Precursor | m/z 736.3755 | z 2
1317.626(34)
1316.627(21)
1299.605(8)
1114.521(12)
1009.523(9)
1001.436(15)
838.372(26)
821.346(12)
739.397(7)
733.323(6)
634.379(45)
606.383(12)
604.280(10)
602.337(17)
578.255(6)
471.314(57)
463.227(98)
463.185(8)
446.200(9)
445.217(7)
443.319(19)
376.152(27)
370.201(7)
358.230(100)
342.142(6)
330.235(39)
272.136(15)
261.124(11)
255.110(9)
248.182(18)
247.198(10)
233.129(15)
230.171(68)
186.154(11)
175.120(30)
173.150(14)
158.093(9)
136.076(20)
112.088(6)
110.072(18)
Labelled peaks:
| m/z | ion |
|---|---|
| 175.120 | y1 |
| 463.227 | y4 |
| 578.255 | y5 |
| 838.372 | y7 |
| 1001.436 | y8 |
| 1114.521 | y9 |
| 358.230 | b1 |
| 471.314 | b2 |
| 634.379 | b3 |
| 1009.523 | b6 |
| 158.093 | y1-17 |
| 272.136 | y2-17 |
| 445.217 | y4-18 |
| 446.200 | y4-17 |
| 821.346 | y7-17 |
| 330.235 | a1 |
| 443.319 | a2 |
| 606.383 | a3 |
| 233.129 | int YP-28 |
| 261.124 | int YP |
| 376.152 | int PYN[+0.9840] |
| 463.185 | int PYN[+0.9840]S |
| 112.088 | imm. R-17 |
| 136.076 | imm. Y |
| 230.171 | whole tag |
Top hit: [+229.1629]-QIYPYN[+0.9840]SSNR - 99%
PTMs: a TMT 6/10/11-plex tag on the N-terminus and deamidation on N6; Chemical formula: C62[13C]4H99N16[15N]O21; Monoisotopic mass: 1470.7306 Da; Bonds covered: 6 of 9; Source protein: Pseudokinase FAM20A (Fam20a, Q8CID3); Residues: 383-392; Neutral mass: 1470.736 Da

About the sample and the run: The sample originates from Mus musculus. Conditions of this sample: strain: C57BL/6J; material: pancreatic islets.